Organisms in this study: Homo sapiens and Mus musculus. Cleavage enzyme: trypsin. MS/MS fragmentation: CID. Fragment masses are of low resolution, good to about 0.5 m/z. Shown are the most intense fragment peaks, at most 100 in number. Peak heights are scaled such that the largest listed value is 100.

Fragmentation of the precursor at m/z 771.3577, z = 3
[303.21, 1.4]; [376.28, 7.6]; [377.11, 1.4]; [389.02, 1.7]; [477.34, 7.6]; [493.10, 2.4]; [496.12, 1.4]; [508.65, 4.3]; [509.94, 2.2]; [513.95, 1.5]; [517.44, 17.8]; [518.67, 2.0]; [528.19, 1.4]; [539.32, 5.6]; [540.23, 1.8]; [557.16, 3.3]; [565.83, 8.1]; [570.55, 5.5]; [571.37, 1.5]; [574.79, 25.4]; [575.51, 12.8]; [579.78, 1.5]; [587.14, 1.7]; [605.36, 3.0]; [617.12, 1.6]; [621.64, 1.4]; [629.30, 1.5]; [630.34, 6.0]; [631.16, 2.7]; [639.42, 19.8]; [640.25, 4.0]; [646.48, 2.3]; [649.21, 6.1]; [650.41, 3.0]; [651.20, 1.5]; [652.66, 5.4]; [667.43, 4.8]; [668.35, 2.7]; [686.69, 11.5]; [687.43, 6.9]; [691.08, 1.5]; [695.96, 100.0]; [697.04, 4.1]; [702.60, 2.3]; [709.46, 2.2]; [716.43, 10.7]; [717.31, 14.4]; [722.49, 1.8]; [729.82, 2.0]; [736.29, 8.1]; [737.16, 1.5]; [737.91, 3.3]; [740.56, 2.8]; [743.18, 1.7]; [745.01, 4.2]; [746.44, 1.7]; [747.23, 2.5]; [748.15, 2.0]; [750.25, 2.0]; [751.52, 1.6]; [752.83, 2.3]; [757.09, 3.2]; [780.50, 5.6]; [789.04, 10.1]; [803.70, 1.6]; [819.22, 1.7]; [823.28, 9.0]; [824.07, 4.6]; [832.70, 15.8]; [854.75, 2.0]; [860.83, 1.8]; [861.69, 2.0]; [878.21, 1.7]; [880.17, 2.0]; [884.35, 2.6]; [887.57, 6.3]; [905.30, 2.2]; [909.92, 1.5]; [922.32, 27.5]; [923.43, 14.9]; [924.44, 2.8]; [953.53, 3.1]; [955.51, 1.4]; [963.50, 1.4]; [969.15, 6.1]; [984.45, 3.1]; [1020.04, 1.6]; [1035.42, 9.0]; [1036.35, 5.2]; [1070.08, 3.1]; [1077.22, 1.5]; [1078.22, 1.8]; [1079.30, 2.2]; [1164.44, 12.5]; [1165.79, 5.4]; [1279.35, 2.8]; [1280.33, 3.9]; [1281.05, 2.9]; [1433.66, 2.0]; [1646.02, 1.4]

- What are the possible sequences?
  IC[Carbamidomethyl]DPYSWLEDPDSEQTK[TMT6plex] [0.99]

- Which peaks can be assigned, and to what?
  y10++ (695.96), b7 (922.32), y8++ (574.79), y9++ (639.42), y7++ (517.44), y12++ (832.70), b7 isotope (923.43), y4-NH3 (717.31), b9 (1164.44), y4-H2O (716.43), y11++ (789.04), y12-H2O++ (823.28), b8 (1035.42), y8-H2O++ (565.83), b6 (736.29), y2 (477.34), y1 (376.28), b5 (649.21), y9-H2O++ (630.34), b8 isotope (1036.35), y14-H2O++ (953.53), y3 (605.36), b5 isotope (650.41), b10 (1279.35), b6 isotope (737.16), y1 isotope (377.11)